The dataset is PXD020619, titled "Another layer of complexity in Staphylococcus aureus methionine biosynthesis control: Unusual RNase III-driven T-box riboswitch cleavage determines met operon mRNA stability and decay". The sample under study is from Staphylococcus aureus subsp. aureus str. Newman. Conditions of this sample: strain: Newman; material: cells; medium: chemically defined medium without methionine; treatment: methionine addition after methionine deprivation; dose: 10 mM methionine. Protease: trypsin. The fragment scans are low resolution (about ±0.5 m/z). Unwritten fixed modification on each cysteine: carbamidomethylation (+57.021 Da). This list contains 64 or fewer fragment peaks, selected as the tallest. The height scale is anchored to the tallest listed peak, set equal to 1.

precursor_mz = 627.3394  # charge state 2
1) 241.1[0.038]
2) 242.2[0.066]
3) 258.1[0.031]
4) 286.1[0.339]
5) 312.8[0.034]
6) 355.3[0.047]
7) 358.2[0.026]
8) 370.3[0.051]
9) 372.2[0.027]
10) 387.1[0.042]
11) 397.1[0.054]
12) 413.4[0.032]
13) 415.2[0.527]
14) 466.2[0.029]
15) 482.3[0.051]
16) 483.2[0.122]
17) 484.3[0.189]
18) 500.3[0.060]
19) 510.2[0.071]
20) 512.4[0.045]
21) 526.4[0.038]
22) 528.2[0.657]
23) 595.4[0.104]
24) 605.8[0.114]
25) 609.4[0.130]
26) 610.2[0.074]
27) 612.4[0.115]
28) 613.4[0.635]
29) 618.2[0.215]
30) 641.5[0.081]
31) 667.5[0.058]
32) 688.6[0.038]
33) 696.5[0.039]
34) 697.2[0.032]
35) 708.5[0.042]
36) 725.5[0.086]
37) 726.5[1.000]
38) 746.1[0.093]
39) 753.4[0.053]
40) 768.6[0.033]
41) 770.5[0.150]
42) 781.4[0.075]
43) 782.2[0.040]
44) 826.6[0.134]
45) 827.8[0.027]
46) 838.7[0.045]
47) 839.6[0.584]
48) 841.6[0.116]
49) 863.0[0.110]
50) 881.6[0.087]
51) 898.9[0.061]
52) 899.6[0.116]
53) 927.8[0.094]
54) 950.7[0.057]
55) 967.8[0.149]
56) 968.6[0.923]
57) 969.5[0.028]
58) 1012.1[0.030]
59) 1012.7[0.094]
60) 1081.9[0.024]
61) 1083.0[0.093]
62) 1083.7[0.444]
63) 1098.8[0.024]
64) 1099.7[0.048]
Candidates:
1) EIGISLLEEDK[+8.0142], probability 95%
Modifications: a heavy SILAC label on K11; Molecular formula: C48[13C]6H92N10[15N]2O21; Mass error: +0.0 ppm; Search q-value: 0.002; Species: Staphylococcus aureus; Observed mass: 1252.664 Da; Order not fixed by the main ion series: E1-I4, E8-D10
Assignments: b4 (413.4) | b5-H2O (482.3) | b5 (500.3) | y4-H2O (510.2) | y4 (528.2) | b6-H2O (595.4) | b6 (613.4) | precursor-H2O²⁺ (618.2) | y5 (641.5) | b7-H2O (708.5) | b7 (726.5) | y7 (841.6) | b10 (1099.7)